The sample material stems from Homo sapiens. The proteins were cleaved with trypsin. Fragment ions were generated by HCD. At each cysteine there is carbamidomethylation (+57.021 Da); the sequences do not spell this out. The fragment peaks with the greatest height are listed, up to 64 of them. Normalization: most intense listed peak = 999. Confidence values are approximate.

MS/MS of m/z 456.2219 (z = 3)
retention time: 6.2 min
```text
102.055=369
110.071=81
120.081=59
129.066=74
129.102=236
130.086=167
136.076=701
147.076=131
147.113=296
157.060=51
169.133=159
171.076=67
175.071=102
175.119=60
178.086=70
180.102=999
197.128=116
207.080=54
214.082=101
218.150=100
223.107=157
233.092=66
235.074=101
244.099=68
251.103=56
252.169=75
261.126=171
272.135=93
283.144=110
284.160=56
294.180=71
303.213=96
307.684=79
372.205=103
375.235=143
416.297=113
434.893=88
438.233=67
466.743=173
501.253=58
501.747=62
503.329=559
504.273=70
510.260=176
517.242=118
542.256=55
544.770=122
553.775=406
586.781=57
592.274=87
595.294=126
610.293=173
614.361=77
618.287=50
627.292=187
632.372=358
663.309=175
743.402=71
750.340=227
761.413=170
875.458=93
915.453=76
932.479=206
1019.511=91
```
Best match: LM[Oxidation]SSGNEESLRK
Certainty: 0.90
Mods: oxidation on M2
Theoretical neutral mass: 1365.6558 Da
Mass error: -8.7 ppm
Bonds covered: 11 of 11
From protein: Carnitine O-palmitoyltransferase 2, mitochondrial (CPT2, P23786)
Protein positions: 306-317
Protein's organism: Homo sapiens
Precursor neutral mass: 1365.644 Da
Ion assignments: 102.055 is imm(E), 129.102 is y1-H2O+, 130.086 is y1-NH3+, 147.076 is internal-SS-CO, 147.113 is y1+, 157.060 is internal-SS-H2O, 175.071 is internal-SS, 197.128 is b2-CH4SO+, 207.080 is internal-M[Oxidation]S-CO, 235.074 is internal-M[Oxidation]S, 252.169 is y4++, 261.126 is b2+, 284.160 is b3-CH4SO+, 303.213 is y2+, 307.684 is y5-H2O++, 372.205 is y6-H2O++, 416.297 is y3+, 434.893 is parent-CH4SO+++, 438.233 is y7++, 466.743 is y8++, 501.253 is y9-H2O++, 501.747 is y9-NH3++, 503.329 is y4+, 510.260 is y9++, 542.256 is b6-CH4SO+, 544.770 is y10-H2O++, 553.775 is y10++, 595.294 is y11-CH4SO++, 614.361 is y5-H2O+, 618.287 is y11-H2O++, 627.292 is y11++, 632.372 is y5+, 743.402 is y6-H2O+, 761.413 is y6+, 875.458 is y7+, 915.453 is y8-NH3+, 932.479 is y8+, 1019.511 is y9+